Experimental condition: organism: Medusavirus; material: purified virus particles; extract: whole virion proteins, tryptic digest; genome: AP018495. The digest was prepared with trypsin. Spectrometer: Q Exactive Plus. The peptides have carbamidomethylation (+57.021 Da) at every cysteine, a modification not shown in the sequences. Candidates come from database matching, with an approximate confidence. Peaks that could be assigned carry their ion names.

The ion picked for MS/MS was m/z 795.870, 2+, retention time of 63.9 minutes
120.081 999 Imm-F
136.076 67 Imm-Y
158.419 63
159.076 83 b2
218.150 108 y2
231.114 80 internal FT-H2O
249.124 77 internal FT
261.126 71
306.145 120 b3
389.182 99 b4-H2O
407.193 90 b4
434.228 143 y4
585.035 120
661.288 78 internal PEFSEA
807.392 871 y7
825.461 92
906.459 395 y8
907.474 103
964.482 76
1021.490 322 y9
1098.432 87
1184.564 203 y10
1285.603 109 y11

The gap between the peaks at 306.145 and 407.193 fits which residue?
Peak-to-peak difference 101.048; matches threonine (T), residue mass 101.048.

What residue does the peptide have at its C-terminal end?
Lysine, written K.

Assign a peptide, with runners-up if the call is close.
TGFTYDVPEFSEAK (high)

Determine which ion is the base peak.
At m/z 120.081 the ion is Imm-F, which denotes the immonium ion of phenylalanine.